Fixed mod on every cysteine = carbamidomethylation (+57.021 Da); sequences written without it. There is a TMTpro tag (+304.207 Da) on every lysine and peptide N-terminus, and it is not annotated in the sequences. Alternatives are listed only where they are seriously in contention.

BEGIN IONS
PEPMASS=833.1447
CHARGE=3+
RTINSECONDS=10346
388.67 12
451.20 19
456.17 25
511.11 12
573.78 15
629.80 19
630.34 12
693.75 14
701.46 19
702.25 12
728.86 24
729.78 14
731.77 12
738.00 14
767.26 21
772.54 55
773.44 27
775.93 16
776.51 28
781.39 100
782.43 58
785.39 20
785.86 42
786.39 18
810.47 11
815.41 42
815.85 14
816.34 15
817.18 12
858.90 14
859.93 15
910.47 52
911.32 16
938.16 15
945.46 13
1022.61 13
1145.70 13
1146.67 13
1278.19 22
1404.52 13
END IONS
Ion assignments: 456.17 [y4+] | 781.39 [y7+] | 910.47 [y8+] | 815.41 [y14++] | 701.46 [b4+] | 772.54 [b5+] | 1145.70 [b8+] | 738.00 [b11++] | 858.90 [b13++] | 728.86 [b11-H2O++] | 785.39 [b12-H2O++] | 773.44 [b5+ iso1] | 782.43 [y7+ iso1] | 911.32 [y8+ iso1]
Match: ALVLAPEFLESLEPDLPALR (probable)
PTMs: only the fixed ones
Molecular formula: C110[13C]7H190N24[15N]2O33
Error: -1.7 ppm
Share of listed intensity explained: 53%
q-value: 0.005
Protein: Long-chain fatty acid transport protein 3 (SLC27A3, Q5K4L6)
Protein's organism: Homo sapiens
Measured neutral mass: 2496.412 Da
Order not fixed by the main ion series: A1-L4, E7-F8, L9-S11, P14-L16, P17-R20

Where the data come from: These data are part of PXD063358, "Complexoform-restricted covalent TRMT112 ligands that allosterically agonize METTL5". The origin of the sample is Homo sapiens. Experimental condition: strain: Ramos; material: cells; extract: streptavidin enrichment of probe-labelled proteins (protein-directed ABPP); method: TMT multiplex, MS3, Orbitrap; multiplexed conditions: DMSO or competitors FWG-1A, FWG-1B, FWG-2A, FWG-2B (50 µM, 3 h) followed by alkyne probes FWG-3A, FWG-3B, FWG-4A, FWG-4B (10 µM, 1 h); fraction: 08. Proteolytic enzyme: trypsin. These are CID spectra. Fragment m/z values are accurate only to about 0.5.